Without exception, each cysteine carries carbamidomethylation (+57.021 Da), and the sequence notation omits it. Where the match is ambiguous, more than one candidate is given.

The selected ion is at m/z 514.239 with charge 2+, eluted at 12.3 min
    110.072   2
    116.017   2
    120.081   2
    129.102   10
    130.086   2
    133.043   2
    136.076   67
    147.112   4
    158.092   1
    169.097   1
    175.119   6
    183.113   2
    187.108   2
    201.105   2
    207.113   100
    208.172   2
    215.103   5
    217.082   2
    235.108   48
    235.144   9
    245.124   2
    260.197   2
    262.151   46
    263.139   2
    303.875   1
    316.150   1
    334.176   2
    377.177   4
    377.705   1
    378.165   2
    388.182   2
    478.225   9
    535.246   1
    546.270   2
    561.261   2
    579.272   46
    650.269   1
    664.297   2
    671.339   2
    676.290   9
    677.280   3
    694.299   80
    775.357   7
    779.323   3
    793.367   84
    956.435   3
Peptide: AYVDTTDSR
Confidence in the match: 99%
Formula: C42H66N12O18 | Theoretical neutral mass: 1026.4618 Da | Explained intensity: 92% | Cleavages seen: 8 of 8 | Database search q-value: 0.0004 | Taxon: Homo sapiens | Measured neutral mass: 1026.463 Da
Assigned peaks: 136.076 imm. Y; 158.092 y1-NH3; 175.119 y1; 187.108 int(VD-CO); 207.113 a2; 215.103 int(VD); 217.082 int(DT); 235.108 b2; 235.144 int(YV-CO); 245.124 y2-NH3; 262.151 y2; 263.139 int(YV); 316.150 int(VDT); 334.176 b3; 377.177 y3; 378.165 int(YVD); 388.182 y7-H2O^2; 478.225 y4; 561.261 y5-H2O; 579.272 y5; 676.290 y6-H2O; 677.280 y6-NH3; 694.299 y6; 775.357 y7-H2O; 793.367 y7; 956.435 y8

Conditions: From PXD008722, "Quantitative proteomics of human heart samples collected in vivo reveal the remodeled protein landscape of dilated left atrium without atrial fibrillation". The sample was prepared from Homo sapiens. The sample: material: right atrium biopsy; clinical group: mitral valve regurgitation; fraction: 7. The peptides result from digestion with trypsin. The instrument in this experiment was Q Exactive; ions were fragmented by HCD.